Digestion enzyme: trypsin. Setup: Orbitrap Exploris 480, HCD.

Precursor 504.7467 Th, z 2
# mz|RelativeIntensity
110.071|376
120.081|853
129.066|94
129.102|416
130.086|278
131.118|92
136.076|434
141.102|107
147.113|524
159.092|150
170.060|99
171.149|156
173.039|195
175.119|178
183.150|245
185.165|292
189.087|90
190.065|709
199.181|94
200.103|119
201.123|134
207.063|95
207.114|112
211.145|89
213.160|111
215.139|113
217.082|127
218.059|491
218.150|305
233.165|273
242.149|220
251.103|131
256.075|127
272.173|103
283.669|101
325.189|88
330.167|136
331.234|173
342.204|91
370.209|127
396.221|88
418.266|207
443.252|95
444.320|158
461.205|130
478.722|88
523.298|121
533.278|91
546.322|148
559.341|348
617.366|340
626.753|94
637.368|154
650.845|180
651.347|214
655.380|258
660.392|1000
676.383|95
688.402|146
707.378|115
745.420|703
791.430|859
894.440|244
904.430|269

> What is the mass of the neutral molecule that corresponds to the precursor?
1007.479 Da, the result of (m/z minus 1.00728) times 2.

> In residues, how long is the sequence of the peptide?
9 residues in total.

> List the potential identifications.
NCMTDLLAK
How sure: near certain, 99%

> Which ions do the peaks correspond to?
- 660.392: y6+
- 791.430: y7+
- 190.065: a2+
- 147.113: y1+
- 218.059: b2+
- 129.102: y1-H2O+
- 559.341: y5+
- 218.150: y2+
- 130.086: y1-NH3+
- 894.440: y8+
- 331.234: y3+
- 444.320: y4+
- 330.167: internal TDL
- 201.123: y2-NH3+
- 461.205: internal MTDL
- 443.252: internal TDLL
- 342.204: internal DLL
- 396.221: y7++

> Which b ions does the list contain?
b2.

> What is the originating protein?
Receptor expression-enhancing protein 5 (Reep5, Q60870), residues 13 to 21.

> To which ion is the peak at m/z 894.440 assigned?
Identity of m/z 894.440: y8+ - the last 8 residues (CMTDLLAK), charge 1+.

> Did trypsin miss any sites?
Zero.